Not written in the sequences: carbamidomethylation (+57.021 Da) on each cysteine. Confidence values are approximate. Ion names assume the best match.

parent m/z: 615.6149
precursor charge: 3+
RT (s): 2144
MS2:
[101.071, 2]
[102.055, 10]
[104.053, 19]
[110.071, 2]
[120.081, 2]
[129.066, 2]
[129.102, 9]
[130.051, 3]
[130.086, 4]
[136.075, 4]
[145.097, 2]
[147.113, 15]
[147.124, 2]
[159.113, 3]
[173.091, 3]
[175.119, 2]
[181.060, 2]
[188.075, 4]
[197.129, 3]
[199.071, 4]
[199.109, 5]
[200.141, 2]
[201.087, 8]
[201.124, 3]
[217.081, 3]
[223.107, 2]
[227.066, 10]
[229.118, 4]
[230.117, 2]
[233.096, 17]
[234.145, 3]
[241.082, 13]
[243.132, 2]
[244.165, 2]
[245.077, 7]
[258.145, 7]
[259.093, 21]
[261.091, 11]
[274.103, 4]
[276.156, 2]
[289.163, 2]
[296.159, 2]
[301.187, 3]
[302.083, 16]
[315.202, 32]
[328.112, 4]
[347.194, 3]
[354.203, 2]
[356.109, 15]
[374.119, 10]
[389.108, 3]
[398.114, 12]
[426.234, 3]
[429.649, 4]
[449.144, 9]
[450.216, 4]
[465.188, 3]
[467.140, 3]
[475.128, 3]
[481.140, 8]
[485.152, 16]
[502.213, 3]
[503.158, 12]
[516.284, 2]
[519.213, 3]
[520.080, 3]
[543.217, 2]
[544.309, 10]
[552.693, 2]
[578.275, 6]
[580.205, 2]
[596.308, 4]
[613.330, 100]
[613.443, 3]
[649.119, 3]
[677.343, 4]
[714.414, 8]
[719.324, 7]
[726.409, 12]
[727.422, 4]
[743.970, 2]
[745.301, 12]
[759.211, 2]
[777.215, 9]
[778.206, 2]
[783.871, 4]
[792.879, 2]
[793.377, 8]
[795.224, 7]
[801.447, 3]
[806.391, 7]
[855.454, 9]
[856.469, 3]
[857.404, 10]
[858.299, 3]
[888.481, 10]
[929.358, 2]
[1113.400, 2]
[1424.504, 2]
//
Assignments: 315.202 is y(3); 104.053 is Imm-M; 233.096 is a(2); 147.113 is y(1); 261.091 is b(2); 102.055 is Imm-E; 544.309 is y(5); 857.404 is y(16)^2+; 888.481 is y(9); 129.102 is y(1)-18; 714.414 is y(7); 258.145 is internal-SVA; 130.086 is y(1)-17; 429.649 is b(7)^2+; 783.871 is y(15)-18^2+; 858.299 is b(7); 801.447 is y(8); 426.234 is y(4)-17; 201.124 is y(2)-17; 110.071 is Imm-H; 200.141 is y(2)-18; 792.879 is y(15)^2+; 101.071 is Imm-Q
ID: MEETDHDVSSVATQPAK
Assignment confidence: 99%
Not ruled out: nothing close
Elemental formula: C75H121N21O31S
Calculated monoisotopic mass: 1843.8258 Da
Error: -1.6 ppm
Bond coverage: 9 of 16
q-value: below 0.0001
Observed mass: 1843.823 Da
Order not fixed by the main ion series: E3-D7, V11-A12, T13-Q14, P15-A16
Apparently also in the isolation window: EDEEIPTNGPK (2+, m/z 614.79): 244.165 is y(2); 245.077 is b(2); 301.187 is y(3); 374.119 is b(3); 613.330 is y(6); 855.454 is y(8)

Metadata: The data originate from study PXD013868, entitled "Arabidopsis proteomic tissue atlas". The sample was sourced from Arabidopsis thaliana. Recorded for this sample: strain: Columbia-0; genotype: wild type. Digestion enzyme: trypsin. Fragmentation by HCD; spectra measured on Q Exactive HF.